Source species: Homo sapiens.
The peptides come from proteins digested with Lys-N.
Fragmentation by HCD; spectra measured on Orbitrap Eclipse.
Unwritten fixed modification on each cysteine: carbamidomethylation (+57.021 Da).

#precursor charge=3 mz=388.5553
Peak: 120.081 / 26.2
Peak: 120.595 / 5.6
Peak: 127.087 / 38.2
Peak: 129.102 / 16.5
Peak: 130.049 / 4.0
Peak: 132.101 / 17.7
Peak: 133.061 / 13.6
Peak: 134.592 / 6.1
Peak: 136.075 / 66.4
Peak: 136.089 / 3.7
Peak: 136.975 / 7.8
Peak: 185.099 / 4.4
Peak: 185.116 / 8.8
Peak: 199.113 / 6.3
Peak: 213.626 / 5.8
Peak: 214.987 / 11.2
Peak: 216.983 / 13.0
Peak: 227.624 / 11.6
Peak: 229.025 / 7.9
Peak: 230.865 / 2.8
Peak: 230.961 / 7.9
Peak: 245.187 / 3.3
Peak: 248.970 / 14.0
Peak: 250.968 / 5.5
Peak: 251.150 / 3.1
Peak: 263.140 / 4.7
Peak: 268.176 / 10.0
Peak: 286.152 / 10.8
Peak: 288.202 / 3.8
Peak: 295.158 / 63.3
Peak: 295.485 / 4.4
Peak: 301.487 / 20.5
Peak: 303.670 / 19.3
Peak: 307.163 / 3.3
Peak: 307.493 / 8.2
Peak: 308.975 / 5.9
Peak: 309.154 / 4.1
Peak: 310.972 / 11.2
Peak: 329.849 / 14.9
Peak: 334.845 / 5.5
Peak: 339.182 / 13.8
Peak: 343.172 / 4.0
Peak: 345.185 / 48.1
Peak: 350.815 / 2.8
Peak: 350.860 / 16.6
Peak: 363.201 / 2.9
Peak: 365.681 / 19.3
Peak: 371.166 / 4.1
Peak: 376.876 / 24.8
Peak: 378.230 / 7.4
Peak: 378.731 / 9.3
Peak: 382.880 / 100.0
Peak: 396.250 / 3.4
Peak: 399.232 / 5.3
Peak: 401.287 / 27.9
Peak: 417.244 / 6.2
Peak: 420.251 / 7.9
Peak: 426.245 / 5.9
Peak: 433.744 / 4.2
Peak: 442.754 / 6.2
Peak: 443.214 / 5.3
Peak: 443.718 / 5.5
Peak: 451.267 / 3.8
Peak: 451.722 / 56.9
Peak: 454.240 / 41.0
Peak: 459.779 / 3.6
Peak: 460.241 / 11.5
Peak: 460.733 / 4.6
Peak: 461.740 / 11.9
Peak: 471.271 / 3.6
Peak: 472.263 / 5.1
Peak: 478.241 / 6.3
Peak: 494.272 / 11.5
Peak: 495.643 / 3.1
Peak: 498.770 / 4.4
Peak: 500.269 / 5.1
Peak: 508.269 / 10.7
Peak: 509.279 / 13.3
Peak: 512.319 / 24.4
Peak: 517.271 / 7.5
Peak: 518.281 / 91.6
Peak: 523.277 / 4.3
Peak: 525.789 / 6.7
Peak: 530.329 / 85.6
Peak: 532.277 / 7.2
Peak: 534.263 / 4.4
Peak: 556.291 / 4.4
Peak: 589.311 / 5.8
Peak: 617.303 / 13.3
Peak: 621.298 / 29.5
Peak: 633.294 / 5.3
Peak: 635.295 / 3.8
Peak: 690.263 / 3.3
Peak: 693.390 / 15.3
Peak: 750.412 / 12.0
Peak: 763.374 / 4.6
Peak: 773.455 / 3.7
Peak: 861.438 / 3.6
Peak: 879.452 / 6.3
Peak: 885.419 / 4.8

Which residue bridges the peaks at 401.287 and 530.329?
gap=129.042; residue=glutamate (E); residue mass=129.043

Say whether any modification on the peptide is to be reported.
No, none to report.

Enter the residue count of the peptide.
The peptide is 9 residues long.

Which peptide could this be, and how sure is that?
KREGYERLL
Confidence in the match: very strong
Close rivals: n/a

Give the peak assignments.
382.880  precursor-17^3+
518.281  y8^2+
530.329  y4
136.075  Imm-Y
451.722  b7-17^2+
454.240  b4-17
401.287  y3
512.319  y4-18
132.101  y1
693.390  y5
509.279  y8-18^2+
617.303  b5-17
750.412  y6
227.624  b4-17^2+
460.241  b7^2+
286.152  RE internal
508.269  b8-17^2+
268.176  b2-17
199.113  b3-17^2+
879.452  y7
134.592  b2-17^2+
399.232  ERL internal
763.374  b6
309.154  b5-17^2+
343.172  REG internal
861.438  y7-18
471.271  b4
245.187  y2

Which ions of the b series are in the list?
b4, b6 and b7.

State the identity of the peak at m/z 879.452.
Ion: y7. m/z: 879.452. Corresponds to the last 7 residues (EGYERLL), charge 1+.

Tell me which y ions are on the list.
y1, y2, y3, y4, y5, y6, y7 and y8.

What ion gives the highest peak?
The identity of the m/z 382.880 peak is precursor-17^3+: the whole peptide after loss of ammonia.